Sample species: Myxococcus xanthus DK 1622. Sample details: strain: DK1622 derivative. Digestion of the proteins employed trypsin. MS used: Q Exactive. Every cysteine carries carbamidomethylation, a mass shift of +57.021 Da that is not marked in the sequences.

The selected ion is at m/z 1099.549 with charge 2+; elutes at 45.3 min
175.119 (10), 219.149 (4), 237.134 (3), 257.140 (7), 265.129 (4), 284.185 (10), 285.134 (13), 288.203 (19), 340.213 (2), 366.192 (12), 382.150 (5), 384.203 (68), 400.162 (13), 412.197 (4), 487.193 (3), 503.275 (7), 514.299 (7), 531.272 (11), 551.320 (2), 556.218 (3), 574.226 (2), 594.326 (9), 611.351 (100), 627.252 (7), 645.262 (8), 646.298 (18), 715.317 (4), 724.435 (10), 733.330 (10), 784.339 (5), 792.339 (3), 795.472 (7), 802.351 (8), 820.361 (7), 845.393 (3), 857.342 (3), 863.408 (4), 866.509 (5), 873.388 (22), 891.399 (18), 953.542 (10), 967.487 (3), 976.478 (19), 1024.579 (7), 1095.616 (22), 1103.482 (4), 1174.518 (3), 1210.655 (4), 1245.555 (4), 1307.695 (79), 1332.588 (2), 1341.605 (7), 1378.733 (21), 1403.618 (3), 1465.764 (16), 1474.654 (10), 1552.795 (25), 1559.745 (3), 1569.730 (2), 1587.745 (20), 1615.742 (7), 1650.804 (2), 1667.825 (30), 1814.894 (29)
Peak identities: 175.119: y1, 219.149: a2, 237.134: int(VH), 257.140: int(HF-28), 285.134: int(HF), 288.203: y2, 366.192: b3-18, 384.203: b3, 400.162: int(HFD), 487.193: int(HFDS), 503.275: a4, 514.299: y4, 531.272: b4, 594.326: y5-17, 611.351: y5, 646.298: b5, 715.317: b6-18, 724.435: y6, 733.330: b6, 795.472: y7, 802.351: b7-18, 820.361: b7, 863.408: a8, 866.509: y8, 873.388: b8-18, 891.399: b8, 953.542: y9, 976.478: y19(2+), 1024.579: y10, 1095.616: y11, 1103.482: b10, 1174.518: b11, 1245.555: b12, 1307.695: y13, 1332.588: b13, 1378.733: y14, 1403.618: b14, 1465.764: y15, 1474.654: b15, 1552.795: y16, 1559.745: a16, 1569.730: b16-18, 1587.745: b16, 1650.804: y17-17, 1667.825: y17, 1814.894: y18
Sequence: FVHFDSSAPDAASAALPPELR
Certainty: 99%
Modified residues: none
Elemental formula: C99H148N26O31
Calculated monoisotopic mass: 2197.0804 Da
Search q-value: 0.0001
Source protein: Lipoprotein (MXAN_4900, Q1D2R6)
Protein's organism: Myxococcus xanthus
Precursor neutral mass: 2197.083 Da
Order not fixed by the main ion series: F1-V2, P9-D10, P18-E19